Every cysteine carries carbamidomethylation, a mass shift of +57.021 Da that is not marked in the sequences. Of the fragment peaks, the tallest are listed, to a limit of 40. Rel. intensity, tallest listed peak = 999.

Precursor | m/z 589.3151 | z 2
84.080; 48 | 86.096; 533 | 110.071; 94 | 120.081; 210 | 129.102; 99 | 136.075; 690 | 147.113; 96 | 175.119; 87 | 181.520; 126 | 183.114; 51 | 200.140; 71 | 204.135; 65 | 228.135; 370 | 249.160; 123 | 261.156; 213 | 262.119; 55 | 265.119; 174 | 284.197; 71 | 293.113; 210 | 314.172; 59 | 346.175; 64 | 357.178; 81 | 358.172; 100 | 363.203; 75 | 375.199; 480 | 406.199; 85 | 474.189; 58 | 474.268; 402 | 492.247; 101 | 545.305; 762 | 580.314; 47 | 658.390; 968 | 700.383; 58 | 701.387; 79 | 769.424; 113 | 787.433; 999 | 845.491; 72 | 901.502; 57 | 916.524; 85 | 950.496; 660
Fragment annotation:
ion	m/z
y_1 +K	147.113
y_2 +G	204.135
y_3 +G	261.156
y_4 +N	375.199
y_5 +V	474.268
y_6 +A	545.305
y_7 +L	658.390
y_8 +E	787.433
y_9 +Y	950.496
b_3 +GGL	228.135
y_1-18	129.102
y_4-17	358.172
y_8-18	769.424
a_3	200.140
prec-18^2	580.314
int YE-28	265.119
int LAV	284.197
int YE	293.113
int ELA	314.172
int LYE	406.199
K-17 immonium	84.080
L/I immonium	86.096
Y immonium	136.075
Best hit: GGLYELAVNGGK, very high, 99%
Modified residues: none; Elemental formula: C52H84N14O17; Precursor error: +1.5 ppm; Cleavages seen: 9 of 11; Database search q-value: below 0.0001; From protein: Pyridine nucleotide-disulfide oxidoreductase domain-containing protein (TGME49_207620, A0A125YZL8); Organism: Toxoplasma gondii; Neutral mass: 1176.616 Da; Order taken from the database: G1-L3

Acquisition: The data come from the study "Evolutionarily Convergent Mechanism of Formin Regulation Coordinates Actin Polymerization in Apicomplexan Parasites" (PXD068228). Sample organism: Toxoplasma gondii ME49. Digestion was done with trypsin. The data come from Orbitrap Eclipse.